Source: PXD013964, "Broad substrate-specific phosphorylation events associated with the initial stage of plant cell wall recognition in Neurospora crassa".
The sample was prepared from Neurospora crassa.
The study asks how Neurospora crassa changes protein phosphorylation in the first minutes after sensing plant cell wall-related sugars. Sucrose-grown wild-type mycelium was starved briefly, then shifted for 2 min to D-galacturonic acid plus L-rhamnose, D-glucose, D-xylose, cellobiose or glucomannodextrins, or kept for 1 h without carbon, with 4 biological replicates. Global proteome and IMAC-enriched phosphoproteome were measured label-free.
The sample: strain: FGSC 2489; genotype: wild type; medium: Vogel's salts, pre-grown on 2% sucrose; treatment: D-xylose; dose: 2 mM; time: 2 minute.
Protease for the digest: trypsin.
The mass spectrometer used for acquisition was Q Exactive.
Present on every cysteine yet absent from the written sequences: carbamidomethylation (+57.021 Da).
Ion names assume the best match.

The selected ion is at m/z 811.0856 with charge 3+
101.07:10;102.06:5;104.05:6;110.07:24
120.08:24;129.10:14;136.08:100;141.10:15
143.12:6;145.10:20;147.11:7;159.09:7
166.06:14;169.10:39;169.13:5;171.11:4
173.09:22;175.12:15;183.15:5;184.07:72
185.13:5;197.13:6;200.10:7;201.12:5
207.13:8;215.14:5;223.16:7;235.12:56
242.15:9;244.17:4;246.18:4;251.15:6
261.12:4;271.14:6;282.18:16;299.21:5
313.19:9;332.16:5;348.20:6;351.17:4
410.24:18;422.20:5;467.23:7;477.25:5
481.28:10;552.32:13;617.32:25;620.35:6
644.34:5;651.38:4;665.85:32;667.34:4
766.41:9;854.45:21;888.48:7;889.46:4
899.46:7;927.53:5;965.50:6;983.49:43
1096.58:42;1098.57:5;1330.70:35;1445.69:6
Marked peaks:
- y1, 175.12
- y5, 620.35
- y7, 854.45
- y8, 983.49
- y9, 1096.58
- y11, 1330.70
- y11 2+, 665.85
- b2, 173.09
- b6, 617.32
- y16-NH3 2+, 899.46
- a2, 145.10
- int PA-CO, 141.10
- int AV-CO, 143.12
- int PA, 169.10
- int AV, 171.11
- int AL, 185.13
- int QA, 200.10
- int PH-CO, 207.13
- int HI-CO, 223.16
- int PH, 235.12
- int LQ, 242.15
- int HI, 251.15
- int YP, 261.12
- int QAA, 271.14
- int PAL, 282.18
- int ALQ, 313.19
- int AYP, 332.16
- int PHI, 348.20
- int PALQ, 410.24
- int HIES, 467.23
- int PHIE, 477.25
- int PALQA, 481.28
- int PALQAA, 552.32
- Q immonium, 101.07
- E immonium, 102.06
- H immonium, 110.07
- F immonium, 120.08
- Y immonium, 136.08
Proposed peptides: {"TAYPALQAAVDPHIESFNALFR": "90%"}
Matched intensity: 76%; Backbone bonds with an ion: 8 of 21; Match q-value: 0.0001; Source protein: DNA-directed RNA polymerase I subunit RPA2 (acr-2, O74633)